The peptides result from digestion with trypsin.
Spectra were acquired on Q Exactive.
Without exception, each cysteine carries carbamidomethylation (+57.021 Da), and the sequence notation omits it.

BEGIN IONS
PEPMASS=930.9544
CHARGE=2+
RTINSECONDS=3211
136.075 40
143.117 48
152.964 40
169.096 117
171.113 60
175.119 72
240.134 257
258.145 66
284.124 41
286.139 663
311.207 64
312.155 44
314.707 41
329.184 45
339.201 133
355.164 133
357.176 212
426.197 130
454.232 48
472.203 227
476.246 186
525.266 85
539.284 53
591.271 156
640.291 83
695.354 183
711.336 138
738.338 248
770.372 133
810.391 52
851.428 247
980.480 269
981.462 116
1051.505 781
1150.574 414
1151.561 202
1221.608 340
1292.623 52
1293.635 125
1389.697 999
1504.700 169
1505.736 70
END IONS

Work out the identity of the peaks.
1389.697 is y13+, 1051.505 is y9+, 286.139 is b3+, 1150.574 is y10+, 1221.608 is y11+, 240.134 is internal PAA, 738.338 is y6+, 851.428 is y7+, 472.203 is b5+, 357.176 is b4+, 476.246 is y4+, 695.354 is y13++, 591.271 is y5+, 711.336 is b8+, 339.201 is internal PAAV, 355.164 is internal ADPA, 169.096 is internal PA, 640.291 is b7+, 175.119 is y1+, 258.145 is a3+, 171.113 is internal VA, 539.284 is internal PAAVAE, 810.391 is b9+, 143.117 is internal VA-CO, 329.184 is a4+, 284.124 is internal ADP

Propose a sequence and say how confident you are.
ADVADPAAVAELFDTAER, firm

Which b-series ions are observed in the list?
b3, b4, b5, b7, b8 and b9.

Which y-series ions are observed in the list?
y1, y4, y5, y6, y7, y9, y10, y11 and y13.